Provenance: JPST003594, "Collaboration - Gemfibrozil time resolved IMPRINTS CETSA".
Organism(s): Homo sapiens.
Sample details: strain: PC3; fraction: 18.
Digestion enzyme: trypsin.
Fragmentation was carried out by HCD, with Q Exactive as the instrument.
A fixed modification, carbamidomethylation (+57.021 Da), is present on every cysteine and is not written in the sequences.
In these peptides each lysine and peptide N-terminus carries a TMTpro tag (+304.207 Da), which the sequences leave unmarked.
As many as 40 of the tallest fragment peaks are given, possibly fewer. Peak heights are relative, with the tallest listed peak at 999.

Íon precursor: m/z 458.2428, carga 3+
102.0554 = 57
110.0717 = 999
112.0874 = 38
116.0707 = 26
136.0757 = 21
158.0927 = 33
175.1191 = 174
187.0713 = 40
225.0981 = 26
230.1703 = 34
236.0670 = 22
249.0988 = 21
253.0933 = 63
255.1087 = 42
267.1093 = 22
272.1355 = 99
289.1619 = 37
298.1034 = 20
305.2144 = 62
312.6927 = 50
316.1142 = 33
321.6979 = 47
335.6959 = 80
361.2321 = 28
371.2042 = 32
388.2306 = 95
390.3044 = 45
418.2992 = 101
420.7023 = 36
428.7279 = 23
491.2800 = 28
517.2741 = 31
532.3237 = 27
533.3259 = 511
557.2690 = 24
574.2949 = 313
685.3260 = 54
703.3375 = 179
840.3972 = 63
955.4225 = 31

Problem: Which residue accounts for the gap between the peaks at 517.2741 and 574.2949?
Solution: For a gap of 57.0208, the match is glycine (G), with residue mass 57.0215.

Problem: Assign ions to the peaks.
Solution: 175.1191 [y1], 289.1619 [y2], 388.2306 [y3], 517.2741 [y4], 574.2949 [y5], 703.3375 [y6], 840.3972 [y7], 420.7023 [y7(2+)], 955.4225 [y8], 418.2992 [b1], 533.3259 [b2], 335.6959 [b3(2+)], 428.7279 [b5(2+)], 158.0927 [y1-NH3], 272.1355 [y2-NH3], 371.2042 [y3-NH3], 557.2690 [y5-NH3], 685.3260 [y6-H2O], 390.3044 [a1], 187.0713 [internal-EG], 225.0981 [internal-N(+0.98)H-CO], 249.0988 [internal-HE-H2O], 253.0933 [internal-N(+0.98)H], 267.1093 [internal-HE], 298.1034 [internal-EGE-H2O], 316.1142 [internal-EGE], 102.0554 [E immonium], 110.0717 [H immonium], 112.0874 [R-NH3 immonium], 305.2144 [cleaved tag]

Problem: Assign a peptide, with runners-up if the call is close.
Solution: IN(+0.98)HEGEVNR
P(correct): 0.99